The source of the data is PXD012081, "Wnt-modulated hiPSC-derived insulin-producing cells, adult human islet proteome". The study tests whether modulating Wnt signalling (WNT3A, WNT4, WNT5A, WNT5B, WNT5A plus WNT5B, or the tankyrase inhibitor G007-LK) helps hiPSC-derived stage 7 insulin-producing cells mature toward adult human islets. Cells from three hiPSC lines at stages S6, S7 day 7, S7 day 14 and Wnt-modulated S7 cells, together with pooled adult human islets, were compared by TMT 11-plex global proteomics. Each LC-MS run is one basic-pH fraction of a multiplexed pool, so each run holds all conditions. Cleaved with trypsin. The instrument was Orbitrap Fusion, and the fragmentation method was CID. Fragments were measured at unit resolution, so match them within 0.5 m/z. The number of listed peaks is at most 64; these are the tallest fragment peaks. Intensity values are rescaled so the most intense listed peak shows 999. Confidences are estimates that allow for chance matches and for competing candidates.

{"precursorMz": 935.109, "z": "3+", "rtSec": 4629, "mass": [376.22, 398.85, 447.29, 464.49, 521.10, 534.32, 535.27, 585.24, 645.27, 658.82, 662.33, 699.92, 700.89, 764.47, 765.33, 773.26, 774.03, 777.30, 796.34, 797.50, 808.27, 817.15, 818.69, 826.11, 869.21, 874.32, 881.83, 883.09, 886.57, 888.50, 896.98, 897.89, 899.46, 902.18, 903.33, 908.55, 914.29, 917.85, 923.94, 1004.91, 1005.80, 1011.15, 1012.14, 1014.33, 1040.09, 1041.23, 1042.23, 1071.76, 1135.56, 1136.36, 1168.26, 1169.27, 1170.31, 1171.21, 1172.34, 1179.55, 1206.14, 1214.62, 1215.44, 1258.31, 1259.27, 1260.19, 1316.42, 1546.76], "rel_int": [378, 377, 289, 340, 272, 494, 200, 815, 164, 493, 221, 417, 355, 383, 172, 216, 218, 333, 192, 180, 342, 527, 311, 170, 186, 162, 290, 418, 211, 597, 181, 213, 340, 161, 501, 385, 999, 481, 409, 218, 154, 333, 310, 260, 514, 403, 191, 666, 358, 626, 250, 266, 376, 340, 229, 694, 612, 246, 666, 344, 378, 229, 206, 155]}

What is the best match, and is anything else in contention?
[TMT6plex]-SHNLDMIQFTESC[Carbamidomethyl]SM[Oxidation]DQSAK[TMT6plex]
Confidence in the match: 0.99
Runners-up: none close

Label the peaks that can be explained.
376.22 (y(1)), 447.29 (y(2)), 534.32 (y(3)), 662.33 (y(4)), 777.30 (y(5)), 1258.31 (y(9)), 818.69 (y(12)²⁺), 796.34 (b(5)), 398.85 (b(5)²⁺), 464.49 (b(6)²⁺), 521.10 (b(7)²⁺), 773.26 (b(11)²⁺), 817.15 (b(12)²⁺), 896.98 (b(13)²⁺), 1014.33 (b(15)²⁺), 1071.76 (b(16)²⁺), 1135.56 (b(17)²⁺), 1214.62 (b(19)²⁺), 645.27 (y(4)-NH3), 1004.91 (y(15)²⁺ or b(15)-H2O²⁺), 535.27 (y(3) isotope)

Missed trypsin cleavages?
Missed sites: 0.

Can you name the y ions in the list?
y1, y2, y3, y4, y5, y9 and y12.

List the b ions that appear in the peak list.
b5, b6, b7, b11, b12, b13, b15, b16, b17 and b19.